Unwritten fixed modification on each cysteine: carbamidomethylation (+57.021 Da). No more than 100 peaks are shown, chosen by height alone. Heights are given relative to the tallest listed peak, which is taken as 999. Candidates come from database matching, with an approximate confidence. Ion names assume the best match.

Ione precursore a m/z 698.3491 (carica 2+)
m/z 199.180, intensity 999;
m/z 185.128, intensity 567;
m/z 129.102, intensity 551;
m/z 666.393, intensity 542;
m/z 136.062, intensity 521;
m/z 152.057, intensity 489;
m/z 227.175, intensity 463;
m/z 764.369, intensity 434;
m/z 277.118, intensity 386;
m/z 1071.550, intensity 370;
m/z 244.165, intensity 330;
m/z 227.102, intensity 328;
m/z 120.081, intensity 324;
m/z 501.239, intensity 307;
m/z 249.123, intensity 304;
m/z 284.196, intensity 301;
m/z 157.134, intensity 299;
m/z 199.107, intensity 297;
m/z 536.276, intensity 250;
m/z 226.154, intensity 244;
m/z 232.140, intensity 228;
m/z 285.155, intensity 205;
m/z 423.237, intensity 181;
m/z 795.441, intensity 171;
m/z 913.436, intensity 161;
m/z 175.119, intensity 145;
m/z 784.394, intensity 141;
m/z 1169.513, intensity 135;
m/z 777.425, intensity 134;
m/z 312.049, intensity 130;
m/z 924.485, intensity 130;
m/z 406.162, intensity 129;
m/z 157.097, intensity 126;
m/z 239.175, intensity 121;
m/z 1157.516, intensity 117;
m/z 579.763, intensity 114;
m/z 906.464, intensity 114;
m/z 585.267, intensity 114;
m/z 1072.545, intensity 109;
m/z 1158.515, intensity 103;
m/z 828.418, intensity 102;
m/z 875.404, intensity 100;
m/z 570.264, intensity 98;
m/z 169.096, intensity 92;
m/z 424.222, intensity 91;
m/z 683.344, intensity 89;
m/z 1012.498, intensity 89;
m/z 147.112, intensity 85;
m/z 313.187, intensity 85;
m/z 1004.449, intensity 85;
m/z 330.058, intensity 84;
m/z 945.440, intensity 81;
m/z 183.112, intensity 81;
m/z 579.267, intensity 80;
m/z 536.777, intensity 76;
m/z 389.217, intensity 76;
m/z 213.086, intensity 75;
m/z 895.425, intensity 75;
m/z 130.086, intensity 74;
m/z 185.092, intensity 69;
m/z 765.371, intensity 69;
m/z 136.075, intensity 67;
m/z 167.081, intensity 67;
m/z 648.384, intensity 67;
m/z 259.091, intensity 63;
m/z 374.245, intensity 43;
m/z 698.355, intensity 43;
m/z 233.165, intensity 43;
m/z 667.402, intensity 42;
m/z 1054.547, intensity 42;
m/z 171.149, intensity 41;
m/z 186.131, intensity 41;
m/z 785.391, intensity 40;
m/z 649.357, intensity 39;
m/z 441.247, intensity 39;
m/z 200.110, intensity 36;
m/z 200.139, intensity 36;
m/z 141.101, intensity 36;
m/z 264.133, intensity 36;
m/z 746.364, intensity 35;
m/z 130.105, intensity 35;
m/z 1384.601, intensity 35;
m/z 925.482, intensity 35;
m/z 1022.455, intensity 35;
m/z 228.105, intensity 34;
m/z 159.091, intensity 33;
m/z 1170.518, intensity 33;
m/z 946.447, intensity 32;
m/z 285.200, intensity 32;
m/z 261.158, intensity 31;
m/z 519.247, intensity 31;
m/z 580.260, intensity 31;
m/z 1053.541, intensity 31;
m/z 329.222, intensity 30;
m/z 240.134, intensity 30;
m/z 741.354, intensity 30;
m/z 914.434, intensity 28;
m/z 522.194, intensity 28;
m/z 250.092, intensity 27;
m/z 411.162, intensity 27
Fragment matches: F immonium = 120.081; y1-H2O = 129.102; y1-NH3 = 130.086; y1-H2O M+1 = 130.105; y1 = 147.112; a2 = 199.180; y2-H2O = 226.154; b2 = 227.175; y2 = 244.165; y3-H3PO4 = 313.187; b3 = 374.245; internal FEE = 406.162; y3 = 411.162; y4-H3PO4 = 441.247; internal IFEE = 519.247; y4-NH3 = 522.194; y9-H3PO4^2+ = 536.276; y9-H3PO4^2+ M+1 = 536.777; y9^2+ = 585.267; precursor-H3PO4^2+ = 649.357; y6-H3PO4 = 666.393; y6-H3PO4 M+1 = 667.402; y6-H2O = 746.364; y6 = 764.369; y6 M+1 = 765.371; y7-H3PO4 = 795.441; y7-H2O = 875.404; y8-H3PO4 = 924.485; y8-H3PO4 M+1 = 925.482; y8-H2O = 1004.449; y8 = 1022.455; b9-H3PO4 = 1054.547; y9-H3PO4 = 1071.550; y9-H3PO4 M+1 = 1072.545; y9 = 1169.513; y9 M+1 = 1170.518
Best match: LIFEEPKQS(ph)PK
How sure: 99%
Formula: C61H99N14O21P | Calculated mass: 1394.6847 Da | Error: -0.7 ppm | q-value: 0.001 | Observed mass: 1394.684 Da

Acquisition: The sample was sourced from Mus musculus. Recorded for this sample: extract: phosphopeptides (titanium dioxide enrichment). Proteolysis: trypsin. Data were collected on Q Exactive.